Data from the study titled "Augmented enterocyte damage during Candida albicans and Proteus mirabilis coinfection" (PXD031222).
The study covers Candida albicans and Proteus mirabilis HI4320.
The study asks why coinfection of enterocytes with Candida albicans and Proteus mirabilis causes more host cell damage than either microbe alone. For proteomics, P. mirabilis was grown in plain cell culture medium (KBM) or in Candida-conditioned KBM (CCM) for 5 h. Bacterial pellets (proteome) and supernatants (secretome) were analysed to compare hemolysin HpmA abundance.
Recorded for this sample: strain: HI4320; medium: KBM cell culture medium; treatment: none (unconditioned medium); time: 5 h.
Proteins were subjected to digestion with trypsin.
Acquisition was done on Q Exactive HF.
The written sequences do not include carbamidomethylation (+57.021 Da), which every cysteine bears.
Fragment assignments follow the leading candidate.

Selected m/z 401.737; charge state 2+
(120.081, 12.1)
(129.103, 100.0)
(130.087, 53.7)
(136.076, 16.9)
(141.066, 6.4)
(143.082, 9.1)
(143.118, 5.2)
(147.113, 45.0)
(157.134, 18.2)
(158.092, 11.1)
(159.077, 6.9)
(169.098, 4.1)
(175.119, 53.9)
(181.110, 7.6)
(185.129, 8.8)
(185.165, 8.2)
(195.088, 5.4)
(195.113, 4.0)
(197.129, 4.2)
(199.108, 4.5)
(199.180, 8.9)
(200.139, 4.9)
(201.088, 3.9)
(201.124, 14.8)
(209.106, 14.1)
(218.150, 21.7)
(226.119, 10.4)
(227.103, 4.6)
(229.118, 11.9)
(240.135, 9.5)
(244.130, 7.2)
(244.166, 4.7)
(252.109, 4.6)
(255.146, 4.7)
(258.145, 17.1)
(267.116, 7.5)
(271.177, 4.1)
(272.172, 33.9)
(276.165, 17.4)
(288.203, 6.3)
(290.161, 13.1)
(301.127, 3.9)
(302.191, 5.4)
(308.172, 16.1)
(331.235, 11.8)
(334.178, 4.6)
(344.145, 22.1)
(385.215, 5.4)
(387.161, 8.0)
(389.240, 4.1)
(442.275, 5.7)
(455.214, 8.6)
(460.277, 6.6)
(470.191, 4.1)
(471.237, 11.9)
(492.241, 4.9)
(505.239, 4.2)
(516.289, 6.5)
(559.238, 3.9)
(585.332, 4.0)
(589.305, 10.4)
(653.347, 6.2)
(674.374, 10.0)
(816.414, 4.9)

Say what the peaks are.
y1-18 129.103
y1-17 130.087
y1 147.113
y2-18 200.139
y2-17 201.124
y2 218.150
b2-18 226.119
b2-17 227.103
b2 244.130
y3 331.235
int(DLD) 344.145
b4-17 455.214
y6 674.374

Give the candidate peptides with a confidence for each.
KDLDLAK (secure, 98%)

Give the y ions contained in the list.
y1, y2, y3 and y6.